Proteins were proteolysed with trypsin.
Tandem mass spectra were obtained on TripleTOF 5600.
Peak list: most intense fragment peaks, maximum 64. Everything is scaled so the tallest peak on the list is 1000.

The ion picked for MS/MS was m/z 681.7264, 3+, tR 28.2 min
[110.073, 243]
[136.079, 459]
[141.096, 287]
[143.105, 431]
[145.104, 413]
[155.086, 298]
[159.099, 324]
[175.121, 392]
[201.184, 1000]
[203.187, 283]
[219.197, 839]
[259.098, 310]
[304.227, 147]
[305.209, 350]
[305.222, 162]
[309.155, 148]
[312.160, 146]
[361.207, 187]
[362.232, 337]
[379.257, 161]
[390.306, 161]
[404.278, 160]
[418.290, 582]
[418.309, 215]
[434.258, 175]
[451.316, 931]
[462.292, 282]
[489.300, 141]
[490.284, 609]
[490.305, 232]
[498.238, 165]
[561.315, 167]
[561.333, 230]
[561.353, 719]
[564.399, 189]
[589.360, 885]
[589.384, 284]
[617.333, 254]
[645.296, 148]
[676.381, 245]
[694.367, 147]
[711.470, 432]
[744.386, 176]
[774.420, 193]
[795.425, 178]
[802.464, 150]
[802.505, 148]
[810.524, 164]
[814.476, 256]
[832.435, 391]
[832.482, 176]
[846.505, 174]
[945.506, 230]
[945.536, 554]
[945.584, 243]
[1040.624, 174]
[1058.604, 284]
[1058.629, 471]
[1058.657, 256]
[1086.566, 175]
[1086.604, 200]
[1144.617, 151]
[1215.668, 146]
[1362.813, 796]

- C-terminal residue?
  It is lysine (K).

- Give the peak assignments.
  {"intact tag": 305.209, "b1": 362.232, "y1": 451.316, "a2": 462.292, "b2": 490.284, "a3": 561.353, "y2": 564.399, "b3": 589.360, "y3": 711.470, "y4": 810.524, "b6": 814.476, "y13-H2O++": 832.482, "b9": 1086.566}

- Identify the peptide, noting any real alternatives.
  [+304.2054]-GQVPGATGNFVFIK[+304.2054]
Certainty: 99%

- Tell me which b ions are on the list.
  b1, b2, b3, b6 and b9.